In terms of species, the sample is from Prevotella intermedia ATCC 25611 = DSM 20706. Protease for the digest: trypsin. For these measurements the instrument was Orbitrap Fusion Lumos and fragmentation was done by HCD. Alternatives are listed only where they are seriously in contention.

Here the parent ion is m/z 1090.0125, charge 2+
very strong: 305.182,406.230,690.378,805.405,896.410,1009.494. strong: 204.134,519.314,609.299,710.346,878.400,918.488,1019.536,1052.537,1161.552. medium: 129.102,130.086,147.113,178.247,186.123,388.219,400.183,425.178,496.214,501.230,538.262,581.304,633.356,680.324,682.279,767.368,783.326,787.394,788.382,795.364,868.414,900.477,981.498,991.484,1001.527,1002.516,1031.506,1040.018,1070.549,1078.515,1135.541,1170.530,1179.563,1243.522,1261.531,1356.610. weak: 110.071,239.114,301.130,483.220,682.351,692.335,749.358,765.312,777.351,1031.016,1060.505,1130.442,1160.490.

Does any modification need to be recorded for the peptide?
Yes, list trioxidation on C11.

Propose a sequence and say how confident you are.
LTGAEHTGELC[+47.9847]TIDGNITTGK
Match confidence: very likely
Also possible: none in contention

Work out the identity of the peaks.
147.113 -> y1+; 204.134 -> y2+; 305.182 -> y3+; 406.230 -> y4+; 519.314 -> y5+; 633.356 -> y6+; 690.378 -> y7+; 805.405 -> y8+; 918.488 -> y9+; 1019.536 -> y10+; 1170.530 -> y11+; 609.299 -> b6+; 710.346 -> b7+; 767.368 -> b8+; 896.410 -> b9+; 1009.494 -> b10+; 1160.490 -> b11+; 1261.531 -> b12+; 129.102 -> y1-H2O+; 130.086 -> y1-NH3+; 186.123 -> y2-H2O+; 388.219 -> y4-H2O+; 787.394 -> y8-H2O+; 788.382 -> y8-NH3+; 900.477 -> y9-H2O+; 1001.527 -> y10-H2O+; 1002.516 -> y10-NH3+; 777.351 -> y15-NH3++; 692.335 -> b7-H2O+; 749.358 -> b8-H2O+; 878.400 -> b9-H2O+; 991.484 -> b10-H2O+; 1243.522 -> b12-H2O+; 1356.610 -> b13-H2O+; 581.304 -> a6+; 682.351 -> a7+; 868.414 -> a9+; 981.498 -> a10+; 239.114 -> internal HT; 400.183 -> internal IDGN; 425.178 -> internal EHTG; 110.071 -> immonium H